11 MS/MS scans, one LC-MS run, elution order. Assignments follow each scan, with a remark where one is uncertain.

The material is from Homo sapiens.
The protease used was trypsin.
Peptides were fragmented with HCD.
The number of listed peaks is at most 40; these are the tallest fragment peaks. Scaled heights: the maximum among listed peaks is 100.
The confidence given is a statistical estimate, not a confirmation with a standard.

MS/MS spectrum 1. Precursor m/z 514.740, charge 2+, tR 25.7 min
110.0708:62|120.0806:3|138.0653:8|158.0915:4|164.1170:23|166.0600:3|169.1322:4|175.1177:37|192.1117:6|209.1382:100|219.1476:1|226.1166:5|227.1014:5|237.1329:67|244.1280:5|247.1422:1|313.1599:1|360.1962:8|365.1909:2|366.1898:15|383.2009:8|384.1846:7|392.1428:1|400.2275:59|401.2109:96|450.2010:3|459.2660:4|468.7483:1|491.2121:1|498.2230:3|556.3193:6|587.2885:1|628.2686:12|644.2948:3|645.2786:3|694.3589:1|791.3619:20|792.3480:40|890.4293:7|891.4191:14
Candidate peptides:
* HVFEDPQ[+0.9840]R (confidence 99%)
Species: Homo sapiens | Precursor neutral mass: 1027.465 Da
Annotation: 209.14 (a2), 401.21 (y3), 237.13 (b2), 110.07 (immonium H), 792.35 (y6), 175.12 (y1), 366.19 (b3-H2O), 891.42 (y7), 628.27 (b5), 383.20 (y3-H2O), 384.18 (y3-NH3), 227.10 (int(PQ[+0.9840])), 158.09 (y1-NH3), 645.28 (y5), 120.08 (immonium F), 498.22 (y4-H2O), 392.14 (int(FED)), 247.14 (int(VF)), 219.15 (int(VF-CO)), 491.21 (int(VFED))

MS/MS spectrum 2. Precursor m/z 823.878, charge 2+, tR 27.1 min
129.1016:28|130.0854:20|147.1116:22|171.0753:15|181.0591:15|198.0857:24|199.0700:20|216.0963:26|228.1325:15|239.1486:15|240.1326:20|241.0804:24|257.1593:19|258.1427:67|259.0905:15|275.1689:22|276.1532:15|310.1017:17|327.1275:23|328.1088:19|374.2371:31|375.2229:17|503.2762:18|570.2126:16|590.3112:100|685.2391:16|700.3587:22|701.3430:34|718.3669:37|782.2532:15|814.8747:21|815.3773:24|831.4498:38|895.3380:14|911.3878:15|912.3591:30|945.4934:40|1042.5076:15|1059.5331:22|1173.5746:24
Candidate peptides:
* QSEENNNLQSQ[+0.9840]VQK (confidence 90%)
* QSEENNNLQSQVQ[+0.9840]K (confidence 5%)
The peaks do not settle the modification site.
Species: Homo sapiens | Precursor neutral mass: 1645.741 Da
Annotation, assuming the first: 590.31 (y5), 258.14 (y2-NH3), 945.49 (y8), 831.45 (y7), 718.37 (y6), 701.34 (y6-NH3), 374.24 (y3), 912.36 (b8-NH3), 129.10 (y1-H2O), 216.10 (b2), 1173.57 (y10), 241.08 (int(EE-H2O)), 815.38 (precursor-H2O^2 M+1), 198.09 (b2-H2O), 327.13 (b3-H2O), 1059.53 (y9), 147.11 (y1), 275.17 (y2), 700.36 (y6-H2O), 814.87 (precursor-H2O^2), 130.09 (y1-NH3), 199.07 (b2-NH3), 257.16 (y2-H2O), 328.11 (b3-NH3), 503.28 (y4), 570.21 (b5-H2O), 685.24 (b6-NH3), 228.13 (int(NL)), 1042.51 (y9-NH3), 259.09 (int(EE))

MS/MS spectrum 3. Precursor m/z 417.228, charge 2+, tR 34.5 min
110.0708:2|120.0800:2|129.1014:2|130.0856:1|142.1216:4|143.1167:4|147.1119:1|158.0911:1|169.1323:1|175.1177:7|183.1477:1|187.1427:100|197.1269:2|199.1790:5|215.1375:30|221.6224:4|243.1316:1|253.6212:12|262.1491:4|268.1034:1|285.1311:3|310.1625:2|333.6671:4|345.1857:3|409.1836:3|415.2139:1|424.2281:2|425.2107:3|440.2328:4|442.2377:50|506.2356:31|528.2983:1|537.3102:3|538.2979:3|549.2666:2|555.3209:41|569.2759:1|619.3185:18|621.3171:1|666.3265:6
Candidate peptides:
* TILPM[+15.9949]SR (confidence 99%)
Species: Homo sapiens | Precursor neutral mass: 832.441 Da
Annotation: 187.14 (a2), 442.24 (y4-CH4SO), 555.32 (y5-CH4SO), 506.24 (y4), 215.14 (b2), 619.32 (y5), 253.62 (y4^2), 175.12 (y1), 262.15 (y2), 221.62 (y4-CH4SO^2), 345.19 (y3-CH4SO), 409.18 (y3), 197.13 (b2-H2O), 310.16 (y5^2), 158.09 (y1-NH3)

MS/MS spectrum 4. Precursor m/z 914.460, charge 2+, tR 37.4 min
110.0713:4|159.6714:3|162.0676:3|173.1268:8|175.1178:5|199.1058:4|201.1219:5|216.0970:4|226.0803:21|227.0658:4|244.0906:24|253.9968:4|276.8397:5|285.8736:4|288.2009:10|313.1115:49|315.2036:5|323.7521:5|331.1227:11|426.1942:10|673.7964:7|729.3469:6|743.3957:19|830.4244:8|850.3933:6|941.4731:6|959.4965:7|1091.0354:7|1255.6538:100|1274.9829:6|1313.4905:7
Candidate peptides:
* NESLQPSLQSPQTELR with an M+1 precursor (confidence 90%)
Species: Homo sapiens | Precursor neutral mass: 1826.905 Da (M+1 peak)
Annotation: 1255.65 (y11), 313.11 (b3-H2O), 244.09 (b2), 226.08 (b2-H2O), 743.40 (y6), 331.12 (b3), 288.20 (y2), 426.19 (b4-H2O), 173.13 (int(SL-CO)), 830.42 (y7), 201.12 (int(SL)), 175.12 (y1), 227.07 (b2-NH3), 216.10 (a2)

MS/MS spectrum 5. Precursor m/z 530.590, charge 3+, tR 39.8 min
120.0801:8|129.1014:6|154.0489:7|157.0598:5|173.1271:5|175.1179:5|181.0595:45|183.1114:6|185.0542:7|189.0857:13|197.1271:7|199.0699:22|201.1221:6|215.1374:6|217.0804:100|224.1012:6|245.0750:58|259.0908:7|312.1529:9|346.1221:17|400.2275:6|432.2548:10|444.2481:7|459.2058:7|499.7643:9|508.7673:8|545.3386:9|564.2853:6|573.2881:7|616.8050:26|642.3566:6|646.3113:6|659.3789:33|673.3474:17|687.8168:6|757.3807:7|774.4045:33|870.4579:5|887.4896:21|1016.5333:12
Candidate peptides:
* DELSEEIN[+0.9840]NLREK (confidence 98%)
Species: Homo sapiens | Precursor neutral mass: 1588.748 Da
Annotation: 217.08 (a2), 245.08 (b2), 774.40 (y6), 659.38 (y5), 616.81 (y10^2), 887.49 (y7), 346.12 (int(SEE)), 673.35 (y11^2), 1016.53 (y8), 432.25 (y3), 545.34 (y4), 499.76 (y8-H2O^2), 508.77 (y8^2), 444.25 (y7^2), 459.21 (int(ELSE)), 757.38 (y6-NH3), 259.09 (int(EE)), 573.29 (y9^2), 183.11 (int(LS-H2O)), 129.10 (y1-H2O), 564.29 (y9-H2O^2), 642.36 (y5-NH3), 201.12 (int(LS)), 173.13 (int(LS-CO)), 870.46 (y7-NH3)

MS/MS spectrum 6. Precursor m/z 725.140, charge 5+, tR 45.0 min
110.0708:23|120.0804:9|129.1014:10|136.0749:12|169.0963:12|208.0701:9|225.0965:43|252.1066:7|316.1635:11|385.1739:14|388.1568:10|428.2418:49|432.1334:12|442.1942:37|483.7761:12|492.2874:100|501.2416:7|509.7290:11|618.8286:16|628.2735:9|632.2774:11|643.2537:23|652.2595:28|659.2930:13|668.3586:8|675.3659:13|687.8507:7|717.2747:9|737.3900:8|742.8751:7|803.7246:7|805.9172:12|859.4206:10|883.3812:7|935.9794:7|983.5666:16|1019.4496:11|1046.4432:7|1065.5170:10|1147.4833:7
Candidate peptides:
* SHYLMHNYPAFMMEMKHVFEDPQRREVAK (confidence 90%)
Species: Homo sapiens | Precursor neutral mass: 3620.664 Da
Annotation: 492.29 (y8^2), 225.10 (b2), 442.19 (b7^2), 110.07 (immonium H), 983.57 (y8), 385.17 (b6^2), 483.78 (y8-NH3^2), 136.07 (immonium Y), 805.92 (y13^2), 169.10 (int(PA)), 632.28 (b5), 316.16 (int(PAF)), 1065.52 (y17^2), 388.16 (b3), 129.10 (y1-H2O), 859.42 (y21^3), 120.08 (immonium F), 737.39 (y12^2), 252.11 (int(HN)), 883.38 (b7), 1046.44 (b8), 501.24 (b4), 687.85 (y11^2)

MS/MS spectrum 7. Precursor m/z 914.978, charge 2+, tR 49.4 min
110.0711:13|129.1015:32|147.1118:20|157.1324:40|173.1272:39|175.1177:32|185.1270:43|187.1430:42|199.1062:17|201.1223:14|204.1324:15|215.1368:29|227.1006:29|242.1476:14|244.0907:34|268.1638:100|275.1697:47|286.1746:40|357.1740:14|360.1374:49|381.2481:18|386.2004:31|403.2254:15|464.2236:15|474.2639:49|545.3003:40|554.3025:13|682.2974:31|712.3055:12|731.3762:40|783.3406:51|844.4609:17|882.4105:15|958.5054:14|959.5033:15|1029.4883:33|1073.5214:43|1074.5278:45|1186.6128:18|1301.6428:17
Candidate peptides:
* ALTLQDLDNIWAAQAGK with an M+1 precursor (confidence 90%)
Precursor neutral mass: 1827.941 Da (M+1 peak)
Annotation: 268.16 (b3-H2O), 474.26 (y5), 275.17 (y3), 1074.53 (y10 M+1), 1073.52 (y10), 185.13 (b2), 187.14 (int(LT-CO)), 286.17 (b3), 545.30 (y6), 731.38 (y7), 157.13 (a2), 244.09 (int(QD)), 129.10 (y1-H2O), 386.20 (y4-NH3), 215.14 (int(LT)), 147.11 (y1), 1186.61 (y11), 381.25 (b4-H2O), 844.46 (y8), 1301.64 (y12), 403.23 (y4), 959.50 (y9 M+1), 204.13 (y2), 958.51 (y9), 242.15 (int(LQ)), 357.17 (int(LQD))

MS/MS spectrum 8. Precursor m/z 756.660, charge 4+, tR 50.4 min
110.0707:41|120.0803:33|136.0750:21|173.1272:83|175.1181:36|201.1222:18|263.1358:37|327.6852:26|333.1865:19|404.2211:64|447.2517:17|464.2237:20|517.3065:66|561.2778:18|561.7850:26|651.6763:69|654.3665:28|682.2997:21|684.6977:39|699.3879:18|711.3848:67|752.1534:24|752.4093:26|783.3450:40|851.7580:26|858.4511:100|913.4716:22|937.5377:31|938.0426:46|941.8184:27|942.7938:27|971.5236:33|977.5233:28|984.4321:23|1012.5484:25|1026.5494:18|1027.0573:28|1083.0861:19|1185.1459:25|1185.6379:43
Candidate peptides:
* TEDRKEYNIGVLRHLQVIFGHLAASR with an M+1 precursor (confidence 90%)
Species: Homo sapiens | Precursor neutral mass: 3022.611 Da (M+1 peak)
Annotation: 858.45 (y8), 651.68 (b16^3), 711.38 (y7), 517.31 (y5), 404.22 (y4), 938.04 (y17^2 M+1), 1185.64 (b20^2 M+1), 110.07 (immonium H), 684.70 (b17^3), 175.12 (y1), 120.08 (immonium F), 971.52 (y9), 937.54 (y17^2), 654.37 (y6), 1027.06 (b17^2 M+1), 327.69 (y6^2), 752.41 (precursor-NH3^4 M+1), 1185.15 (b20^2), 752.15 (precursor-NH3^4), 136.08 (immonium Y), 1083.09 (b18^2), 333.19 (y3), 1026.55 (b17^2)

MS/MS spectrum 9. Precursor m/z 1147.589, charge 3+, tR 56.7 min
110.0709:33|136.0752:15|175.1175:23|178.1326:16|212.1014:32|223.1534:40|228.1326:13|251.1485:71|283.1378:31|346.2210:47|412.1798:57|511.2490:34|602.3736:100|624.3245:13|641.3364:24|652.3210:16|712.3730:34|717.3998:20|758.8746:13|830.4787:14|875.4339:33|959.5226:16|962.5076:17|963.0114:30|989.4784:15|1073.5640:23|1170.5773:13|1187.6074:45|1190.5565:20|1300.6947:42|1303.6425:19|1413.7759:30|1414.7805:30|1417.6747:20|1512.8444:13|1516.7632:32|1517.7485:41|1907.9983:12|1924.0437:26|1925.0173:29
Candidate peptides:
* HLLNYAYNSNINVPNAEVLLNNEIDWLKR with an M+1 precursor (confidence 90%)
Species: Homo sapiens | Precursor neutral mass: 3439.745 Da (M+1 peak)
Annotation: 602.37 (y4), 251.15 (b2), 412.18 (int(PNAE)), 346.22 (b3-H2O), 1187.61 (y9), 1300.69 (y10), 223.15 (a2), 511.25 (int(PNAEV)), 712.37 (b6), 110.07 (immonium H), 875.43 (b7), 212.10 (int(PN)), 283.14 (int(PNA)), 1414.78 (y11 M+1), 1413.78 (y11), 963.01 (y16^2 M+1), 641.34 (b5), 175.12 (y1), 1073.56 (y8), 1417.67 (b12), 717.40 (y5), 1190.56 (b10), 1303.64 (b11), 962.51 (y16^2), 652.32 (b11^2), 959.52 (y7), 989.48 (b8), 136.08 (immonium Y), 830.48 (y6), 758.87 (b13^2), 228.13 (int(LN)), 1170.58 (y9-NH3), 1512.84 (y12)

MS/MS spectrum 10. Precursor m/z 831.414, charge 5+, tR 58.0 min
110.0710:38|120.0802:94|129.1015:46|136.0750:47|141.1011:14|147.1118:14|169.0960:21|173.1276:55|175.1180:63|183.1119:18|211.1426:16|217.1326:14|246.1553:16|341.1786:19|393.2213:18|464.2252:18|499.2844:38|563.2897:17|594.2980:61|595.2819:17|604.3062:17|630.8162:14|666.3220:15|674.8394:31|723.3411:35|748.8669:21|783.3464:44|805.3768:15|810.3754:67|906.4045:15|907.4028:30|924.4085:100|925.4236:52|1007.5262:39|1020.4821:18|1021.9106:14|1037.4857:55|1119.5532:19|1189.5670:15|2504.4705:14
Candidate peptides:
* AALPSHVVTMLDNFPTNLHPMSQLSAAVTALNSESNFAR with an M+1 precursor (confidence 60%)
Precursor neutral mass: 4152.034 Da (M+1 peak)
Annotation: 924.41 (y8), 120.08 (immonium F), 810.38 (y7), 175.12 (y1), 594.30 (y5), 1037.49 (y9), 1007.53 (b10), 110.07 (immonium H), 723.34 (y6), 907.40 (y8-NH3), 748.87 (b14^2), 393.22 (y3), 1020.48 (y9-NH3), 563.29 (int(PTNLH)), 246.16 (y2), 211.14 (int(LP)), 906.40 (y8-H2O)

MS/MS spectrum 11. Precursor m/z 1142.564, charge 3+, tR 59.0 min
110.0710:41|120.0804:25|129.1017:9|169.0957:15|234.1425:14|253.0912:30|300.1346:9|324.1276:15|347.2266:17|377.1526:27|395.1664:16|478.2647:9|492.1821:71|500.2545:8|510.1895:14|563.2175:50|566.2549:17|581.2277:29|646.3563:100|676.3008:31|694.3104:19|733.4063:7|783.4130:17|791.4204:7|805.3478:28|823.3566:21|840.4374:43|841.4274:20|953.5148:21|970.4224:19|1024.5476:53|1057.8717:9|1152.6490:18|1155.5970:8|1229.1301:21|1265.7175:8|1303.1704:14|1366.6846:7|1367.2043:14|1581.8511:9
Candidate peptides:
* EQHDALEFFNSLVDSLDEALKALGHPAMLSK (confidence 99%)
Species: Homo sapiens | Precursor neutral mass: 3424.670 Da
Annotation: 646.36 (y6), 492.18 (b4-H2O), 1024.55 (y10), 563.22 (b5-H2O), 840.44 (y8), 110.07 (immonium H), 676.30 (b6-H2O), 253.09 (int(HD)), 581.23 (b5), 805.35 (b7-H2O), 377.15 (b3-H2O), 120.08 (immonium F), 953.51 (y9), 823.36 (b7), 694.31 (b6), 970.42 (b8), 1152.65 (y11), 347.23 (y3), 783.41 (y7), 395.17 (b3), 324.13 (int(HDA)), 169.10 (int(PA)), 234.14 (y2), 510.19 (b4), 300.13 (int(PAM)), 129.10 (y1-H2O), 478.26 (y4), 1265.72 (y12), 733.41 (y14^2), 1366.68 (y25^2)